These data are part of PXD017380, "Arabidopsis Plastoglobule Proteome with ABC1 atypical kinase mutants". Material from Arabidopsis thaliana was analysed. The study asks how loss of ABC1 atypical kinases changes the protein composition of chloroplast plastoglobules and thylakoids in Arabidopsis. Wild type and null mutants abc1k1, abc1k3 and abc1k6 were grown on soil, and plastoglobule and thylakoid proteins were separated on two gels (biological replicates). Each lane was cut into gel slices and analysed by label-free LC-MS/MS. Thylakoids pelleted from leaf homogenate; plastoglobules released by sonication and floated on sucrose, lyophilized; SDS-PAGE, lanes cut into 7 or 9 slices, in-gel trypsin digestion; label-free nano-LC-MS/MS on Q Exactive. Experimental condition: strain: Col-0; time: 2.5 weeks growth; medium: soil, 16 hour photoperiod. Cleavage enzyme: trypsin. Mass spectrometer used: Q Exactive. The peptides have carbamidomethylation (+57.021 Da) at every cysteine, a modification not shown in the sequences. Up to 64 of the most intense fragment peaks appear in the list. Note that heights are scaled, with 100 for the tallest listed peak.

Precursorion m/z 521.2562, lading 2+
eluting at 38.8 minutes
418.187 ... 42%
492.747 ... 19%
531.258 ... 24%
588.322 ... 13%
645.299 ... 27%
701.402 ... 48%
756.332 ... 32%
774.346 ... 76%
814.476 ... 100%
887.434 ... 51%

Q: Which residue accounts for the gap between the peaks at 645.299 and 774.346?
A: The step is 129.047; glutamate (E) has residue mass 129.043 and matches it.

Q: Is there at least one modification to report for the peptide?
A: No, there is none to report.

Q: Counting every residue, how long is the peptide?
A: The peptide has 9 residues.

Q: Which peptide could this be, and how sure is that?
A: GPIENLFDH (very high)

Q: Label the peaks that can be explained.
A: {"774.35": "y6", "887.43": "y7", "756.33": "y6-18", "645.30": "y5", "531.26": "y4", "492.75": "y8(2+)"}

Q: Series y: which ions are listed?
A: y4, y5, y6, y7 and y8.

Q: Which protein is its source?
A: Chlorophyll a-b binding protein 2.4, chloroplastic (LHCB2.4, Q9XF87), residues 238 to 246; number of other genes with the same peptide: 6.

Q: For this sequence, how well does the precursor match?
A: The calculated value is m/z 521.2536, and the resulting error is +4.9 ppm.